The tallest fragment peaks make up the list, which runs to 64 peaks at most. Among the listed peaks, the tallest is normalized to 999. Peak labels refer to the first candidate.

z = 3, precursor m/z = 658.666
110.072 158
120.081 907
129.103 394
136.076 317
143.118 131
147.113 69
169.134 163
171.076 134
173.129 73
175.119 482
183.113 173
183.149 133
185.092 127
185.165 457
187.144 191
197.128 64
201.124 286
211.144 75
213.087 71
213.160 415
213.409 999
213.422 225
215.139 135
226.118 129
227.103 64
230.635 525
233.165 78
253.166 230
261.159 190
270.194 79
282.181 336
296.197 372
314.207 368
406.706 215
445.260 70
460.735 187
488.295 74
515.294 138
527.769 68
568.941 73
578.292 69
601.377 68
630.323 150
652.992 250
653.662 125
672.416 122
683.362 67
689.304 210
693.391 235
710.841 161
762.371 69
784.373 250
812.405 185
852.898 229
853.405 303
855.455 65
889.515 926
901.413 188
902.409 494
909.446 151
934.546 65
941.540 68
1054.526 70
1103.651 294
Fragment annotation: 175.119 [y1 +R] | 230.635 [y3++ +RE] | 460.735 [y7++] | 710.841 [y11++] | 784.373 [y12++ +F] | 852.898 [y13++ +H] | 568.941 [y13+++] | 270.194 [b2 +LR] | 683.362 [b5 +HFE] | 812.405 [b6 +E] | 406.706 [b6++] | 1054.526 [b8 +LE] | 527.769 [b8++] | 578.292 [b9++ +T] | 689.304 [y5-NH3] | 253.166 [b2-NH3] | 652.992 [p-NH3+++] | 110.072 [immonium H] | 120.081 [immonium F] | 853.405 [y13++ isotope]
Possible sequences:
- LRHFEELETIMDRER (0.99)
Modifications: none; Calculated monoisotopic mass: 1972.9789 Da; Share of listed intensity explained: 33%; Backbone bonds with an ion: 9 of 14; Neutral mass: 1972.976 Da; Residues whose order the peaks leave open: L1-R2, L7-E8, I10-D12, R13-E14

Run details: Sample conditions: material: SDS-PAGE gel band of immunoprecipitate; treatment: immunoprecipitation with monoclonal antibody; extract: antibody pull-down, in-gel digest. Protein cleavage by trypsin. The method of fragmentation was HCD.